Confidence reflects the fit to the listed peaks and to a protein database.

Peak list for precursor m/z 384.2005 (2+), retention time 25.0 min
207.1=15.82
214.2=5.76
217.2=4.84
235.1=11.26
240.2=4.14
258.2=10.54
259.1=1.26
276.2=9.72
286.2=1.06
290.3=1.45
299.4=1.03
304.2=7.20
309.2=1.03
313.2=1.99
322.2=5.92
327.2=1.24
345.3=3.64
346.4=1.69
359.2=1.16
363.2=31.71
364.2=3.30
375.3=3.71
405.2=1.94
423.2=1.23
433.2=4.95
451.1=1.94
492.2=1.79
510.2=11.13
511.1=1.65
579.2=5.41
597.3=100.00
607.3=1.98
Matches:
  GISFSEK [99%]
Modifications: none | Elemental formula: C34H54N8O12 | Calculated monoisotopic mass: 766.3861 Da | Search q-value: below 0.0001 | Protein's organism: Bacillus subtilis | Precursor neutral mass: 766.386 Da | Order not shown by the fragments: G1-I2, E6-K7
Assigned peaks: 240.2: b3-H2O, 258.2: b3, 276.2: y2, 345.3: y3-H2O, 363.2: y3, 364.2: y3 iso1, 375.3: parent-H2O^2, 510.2: y4, 511.1: y4 iso1, 597.3: y5

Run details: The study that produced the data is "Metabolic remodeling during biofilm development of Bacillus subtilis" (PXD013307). The material is from Bacillus subtilis subsp. subtilis NCIB 3610 = ATCC 6051 = DSM 10. Proteolysis: trypsin. Fragmentation technique: HCD. Fragments were measured at unit resolution, so match them within 0.5 m/z.